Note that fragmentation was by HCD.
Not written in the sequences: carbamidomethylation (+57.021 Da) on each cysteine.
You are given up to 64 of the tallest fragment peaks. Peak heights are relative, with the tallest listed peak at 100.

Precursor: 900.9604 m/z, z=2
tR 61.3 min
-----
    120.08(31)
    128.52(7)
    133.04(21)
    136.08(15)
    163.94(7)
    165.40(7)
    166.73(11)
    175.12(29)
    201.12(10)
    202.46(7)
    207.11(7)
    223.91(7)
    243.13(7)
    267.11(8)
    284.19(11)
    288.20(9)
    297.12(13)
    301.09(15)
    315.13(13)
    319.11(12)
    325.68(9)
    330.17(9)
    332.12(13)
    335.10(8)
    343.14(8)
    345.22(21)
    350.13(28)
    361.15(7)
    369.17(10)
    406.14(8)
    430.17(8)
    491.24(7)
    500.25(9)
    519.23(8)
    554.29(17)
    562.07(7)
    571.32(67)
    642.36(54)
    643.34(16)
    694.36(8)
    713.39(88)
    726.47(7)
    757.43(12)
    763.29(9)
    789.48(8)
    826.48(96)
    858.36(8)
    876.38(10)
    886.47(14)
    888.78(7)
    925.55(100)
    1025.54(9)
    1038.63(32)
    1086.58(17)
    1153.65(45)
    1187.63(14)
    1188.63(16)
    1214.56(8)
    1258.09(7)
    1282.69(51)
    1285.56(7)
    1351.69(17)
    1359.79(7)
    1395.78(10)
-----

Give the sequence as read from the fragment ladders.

The precursor sits at m/z 900.9604 with charge 2+, so the neutral mass is 1799.906 Da.

Reading the y ions from the C-terminus, with water plus a proton (19.018) as the start:
y1 175.12: +156.10 = R
y2 288.20: +113.08 = L/I
y3 345.22: +57.02 = G
y5 571.32: +226.10 = a gap (could be E + P, in either order)
y6 642.36: +71.04 = A
y7 713.39: +71.03 = A
y8 826.48: +113.09 = L/I
y9 925.55: +99.07 = V
y10 1038.63: +113.08 = L/I
y11 1153.65: +115.02 = D
y12 1282.69: +129.04 = E
y13 1395.78: +113.09 = L/I
End of the y ladder to MH+: 405.13 = an open gap

The b ladder begins at 1.007 (a proton) and is read from the N-terminus:
b? 319.11: +318.10 = an open gap
b? 406.14: +87.03 = S
b? 519.23: +113.09 = L/I
b? 763.29: +244.06 = a gap (could be D + E, in either order)
b? 876.38: +113.09 = L/I

The steps fix [gap 318.10]SLEDLVLAA[gap 226.10]GLR, where a mass stands for residues that they leave open. L stands for leucine or isoleucine, which have the same mass.

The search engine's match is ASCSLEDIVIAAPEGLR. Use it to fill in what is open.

Gap 318.10 -> ASC(cam) (318.100)
Gap 226.10 -> PE (226.095)
Calculated mass 1799.909 Da; observed 1799.906 Da.

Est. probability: 0.99
Explained peaks:
175.12  y1
288.20  y2
345.22  y3
571.32  y5
642.36  y6
713.39  y7
826.48  y8
925.55  y9
1038.63  y10
1153.65  y11
1282.69  y12
1395.78  y13
319.11  b3
406.14  b4
519.23  b5
763.29  b7
876.38  b8
554.29  y5-NH3
301.09  b3-H2O
858.36  b8-H2O
201.12  internal SL
243.13  internal LE
284.19  internal VIA
330.17  internal SLE
335.10  internal SCS
343.14  internal CSL-H2O
361.15  internal CSL
369.17  internal AAPE
133.04  immonium C(cam)